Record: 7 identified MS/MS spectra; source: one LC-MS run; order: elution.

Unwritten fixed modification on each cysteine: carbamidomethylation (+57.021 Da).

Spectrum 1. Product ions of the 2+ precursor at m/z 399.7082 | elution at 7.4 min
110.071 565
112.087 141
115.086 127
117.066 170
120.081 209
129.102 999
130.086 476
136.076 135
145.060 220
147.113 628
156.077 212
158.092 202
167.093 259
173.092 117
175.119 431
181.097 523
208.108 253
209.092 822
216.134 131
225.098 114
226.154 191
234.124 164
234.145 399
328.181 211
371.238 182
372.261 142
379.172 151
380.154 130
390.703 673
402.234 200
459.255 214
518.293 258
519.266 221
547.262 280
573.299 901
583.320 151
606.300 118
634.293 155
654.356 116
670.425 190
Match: QPGGGPASK
P(correct): 0.99
Not ruled out: n/a
Chemical formula: C33H55N11O12
Monoisotopic mass: 797.4032 Da
Intensity explained: 54%
Backbone bonds with an ion: 5 of 8
Protein match: Rod cGMP-specific 3',5'-cyclic phosphodiesterase subunit alpha (PDE6A, P11541)
Marked peaks: {"y(1)-18": 129.102, "y(1)-17": 130.086, "y(1)": 147.113, "b(2)-18": 208.108, "b(2)-17": 209.092, "y(2)-18": 216.134, "y(2)": 234.145, "b(5)-18": 379.172, "b(5)-17": 380.154, "prec-18(2+)": 390.703, "y(4)": 402.234, "y(5)": 459.255, "b(7)-18": 547.262, "y(7)": 573.299, "b(8)-18": 634.293}

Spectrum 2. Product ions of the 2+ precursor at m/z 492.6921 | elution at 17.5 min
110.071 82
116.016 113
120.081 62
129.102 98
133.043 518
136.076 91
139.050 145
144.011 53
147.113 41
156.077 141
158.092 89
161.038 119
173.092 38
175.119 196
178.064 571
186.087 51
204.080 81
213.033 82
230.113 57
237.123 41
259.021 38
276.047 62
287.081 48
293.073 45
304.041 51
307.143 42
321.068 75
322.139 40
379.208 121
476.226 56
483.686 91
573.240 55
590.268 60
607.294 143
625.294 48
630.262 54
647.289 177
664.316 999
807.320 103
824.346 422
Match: CCGNNGFR
P(correct): 0.99
Not ruled out: n/a
Chemical formula: C37H57N15O13S2
Monoisotopic mass: 983.3702 Da
Intensity explained: 58%
Backbone bonds with an ion: 5 of 7
Protein match: Peripherin-2 (PRPH2, P17810)
Marked peaks: {"imm(F)": 120.081, "a(1)": 133.043, "y(1)-17": 158.092, "y(1)": 175.119, "a(2)": 293.073, "b(2)": 321.068, "y(3)": 379.208, "y(4)-17": 476.226, "prec-18(2+)": 483.686, "y(5)-17": 590.268, "y(5)": 607.294, "y(6)-17": 647.289, "y(6)": 664.316, "y(7)-17": 807.320, "y(7)": 824.346}

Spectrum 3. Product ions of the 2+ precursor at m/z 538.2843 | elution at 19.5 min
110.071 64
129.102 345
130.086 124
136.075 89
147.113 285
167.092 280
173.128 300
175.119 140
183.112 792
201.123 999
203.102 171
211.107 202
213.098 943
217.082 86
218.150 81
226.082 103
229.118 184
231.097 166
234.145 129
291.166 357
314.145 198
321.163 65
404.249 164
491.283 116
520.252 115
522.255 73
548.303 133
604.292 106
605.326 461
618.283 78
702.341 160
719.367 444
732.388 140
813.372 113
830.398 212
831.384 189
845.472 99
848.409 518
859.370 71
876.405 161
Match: ITEKDDQVK
P(correct): 0.90
Not ruled out: n/a
Chemical formula: C45H78N12O18
Monoisotopic mass: 1074.5557 Da
Intensity explained: 11%
Backbone bonds with an ion: 3 of 8
Protein match: Sorting nexin-13 (SNX13, A0AAA9SQF4)
Marked peaks: {"y(1)-18": 129.102, "y(1)-17": 130.086, "y(1)": 147.113, "y(5)": 604.292, "y(6)": 732.388}

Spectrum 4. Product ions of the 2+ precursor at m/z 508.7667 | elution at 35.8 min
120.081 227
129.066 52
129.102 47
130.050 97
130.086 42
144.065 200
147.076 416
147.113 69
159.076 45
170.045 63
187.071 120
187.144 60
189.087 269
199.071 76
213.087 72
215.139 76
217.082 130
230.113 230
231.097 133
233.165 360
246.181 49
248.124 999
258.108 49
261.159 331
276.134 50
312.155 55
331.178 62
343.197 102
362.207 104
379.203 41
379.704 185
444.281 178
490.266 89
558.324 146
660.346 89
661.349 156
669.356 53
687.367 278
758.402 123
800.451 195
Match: DTLENPTVK
P(correct): 0.99
Not ruled out: n/a
Chemical formula: C43H73N11O17
Monoisotopic mass: 1015.5186 Da
Intensity explained: 26%
Backbone bonds with an ion: 6 of 8
Protein match: Retinal-specific phospholipid-transporting ATPase ABCA4 (ABCA4, F1MWM0)
Marked peaks: {"y(1)-18": 129.102, "y(1)-17": 130.086, "y(1)": 147.113, "a(2)": 189.087, "b(2)-18": 199.071, "b(2)": 217.082, "y(2)": 246.181, "b(3)-18": 312.155, "y(4)": 444.281, "y(5)": 558.324, "y(6)-18": 669.356, "y(6)": 687.367, "y(7)": 800.451}

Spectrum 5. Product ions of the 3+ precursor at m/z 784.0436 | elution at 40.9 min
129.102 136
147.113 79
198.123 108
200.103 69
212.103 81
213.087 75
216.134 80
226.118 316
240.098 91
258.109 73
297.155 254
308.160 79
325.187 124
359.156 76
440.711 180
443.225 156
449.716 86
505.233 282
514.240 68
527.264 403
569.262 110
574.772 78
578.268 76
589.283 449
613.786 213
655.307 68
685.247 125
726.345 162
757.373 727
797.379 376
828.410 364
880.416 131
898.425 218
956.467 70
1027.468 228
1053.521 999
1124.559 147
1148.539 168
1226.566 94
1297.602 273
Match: KGEGAPDAATEQAAPQAPAPSEEK
P(correct): 0.99
Not ruled out: n/a
Chemical formula: C98H156N28O39
Monoisotopic mass: 2349.1084 Da
Intensity explained: 91%
Backbone bonds with an ion: 14 of 23
Protein match: Neuromodulin (GAP43, P06836)
Marked peaks: {"y(1)-18": 129.102, "y(1)": 147.113, "int(PQ-28)": 198.123, "int(QA)": 200.103, "int(PD)": 213.087, "int(PQ)": 226.118, "int(EQ-18)": 240.098, "int(EQ)": 258.109, "b(3)-18": 297.155, "int(TEQ)": 359.156, "b(10)-18(2+)": 440.711, "b(5)": 443.225, "b(10)(2+)": 449.716, "b(11)-18(2+)": 505.233, "b(11)(2+)": 514.240, "y(10)(2+)": 527.264, "b(12)-18(2+)": 569.262, "b(12)(2+)": 578.268, "y(5)": 589.283, "b(13)(2+)": 613.786, "b(7)": 655.307, "b(8)": 726.345, "y(7)": 757.373, "b(9)": 797.379, "y(8)": 828.410, "b(10)-18": 880.416, "b(10)": 898.425, "y(9)": 956.467, "b(11)": 1027.468, "y(10)": 1053.521, "y(11)": 1124.559, "b(13)": 1226.566, "b(14)": 1297.602}

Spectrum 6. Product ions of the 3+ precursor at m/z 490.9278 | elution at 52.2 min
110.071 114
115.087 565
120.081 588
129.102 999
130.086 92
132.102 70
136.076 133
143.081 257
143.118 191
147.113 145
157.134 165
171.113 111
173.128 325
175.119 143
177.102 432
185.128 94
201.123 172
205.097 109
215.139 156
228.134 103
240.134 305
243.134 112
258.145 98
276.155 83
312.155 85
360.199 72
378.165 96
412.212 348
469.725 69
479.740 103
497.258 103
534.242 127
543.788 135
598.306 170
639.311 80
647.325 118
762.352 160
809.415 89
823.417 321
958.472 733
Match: AALEKPVDLEEEK
P(correct): 0.99
Not ruled out: n/a
Chemical formula: C64H107N15O24
Monoisotopic mass: 1469.7613 Da
Intensity explained: 44%
Backbone bonds with an ion: 8 of 12
Marked peaks: {"a(2)": 115.087, "y(1)-18": 129.102, "y(1)-17": 130.086, "b(2)": 143.081, "y(1)": 147.113, "y(2)-18": 258.145, "y(2)": 276.155, "int(PVD)": 312.155, "y(8)(2+)": 479.740, "y(4)": 534.242, "y(9)(2+)": 543.788, "y(5)": 647.325, "y(6)": 762.352, "y(8)": 958.472}

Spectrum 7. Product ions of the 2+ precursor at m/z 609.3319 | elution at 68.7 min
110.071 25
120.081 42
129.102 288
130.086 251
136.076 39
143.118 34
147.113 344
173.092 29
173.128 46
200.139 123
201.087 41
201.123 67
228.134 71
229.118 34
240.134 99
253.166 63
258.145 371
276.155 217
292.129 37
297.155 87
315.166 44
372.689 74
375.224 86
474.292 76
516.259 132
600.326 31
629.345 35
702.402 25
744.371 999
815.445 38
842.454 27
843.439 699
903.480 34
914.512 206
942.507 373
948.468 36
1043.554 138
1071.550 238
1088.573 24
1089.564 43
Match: IRMDIDVVEK
P(correct): 0.99
Not ruled out: n/a
Chemical formula: C52H92N14O17S
Monoisotopic mass: 1216.6486 Da
Intensity explained: 85%
Backbone bonds with an ion: 7 of 9
Protein match: Retinal-specific phospholipid-transporting ATPase ABCA4 (ABCA4, F1MWM0)
Marked peaks: {"y(1)-18": 129.102, "y(1)-17": 130.086, "y(1)": 147.113, "int(DI-28)": 201.123, "int(DI)": 229.118, "b(2)-17": 253.166, "y(2)-18": 258.145, "y(2)": 276.155, "b(6)(2+)": 372.689, "y(3)": 375.224, "y(4)": 474.292, "b(4)": 516.259, "prec-18(2+)": 600.326, "b(5)": 629.345, "y(6)": 702.402, "b(6)": 744.371, "a(7)": 815.445, "b(7)": 843.439, "a(8)": 914.512, "b(8)": 942.507, "y(8)": 948.468, "a(9)": 1043.554, "b(9)": 1071.550}

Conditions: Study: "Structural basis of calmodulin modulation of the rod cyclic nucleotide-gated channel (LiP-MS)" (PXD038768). In terms of species, the sample is from Bos taurus. Rod outer segments in LiP buffer, calmodulin titration, 5 min proteinase K or water, boiled, deoxycholate, TCEP/iodoacetamide, trypsin/Lys-C, C18 cleanup; Easy-nLC 1200 C18 120 min gradient, Orbitrap Exploris 480, 41-window DIA; pooled DDA for library. Recorded for this sample: material: rod outer segment membranes. Enzymatic digestion was performed using trypsin. Fragment spectra were generated by HCD and measured on Orbitrap Exploris 480.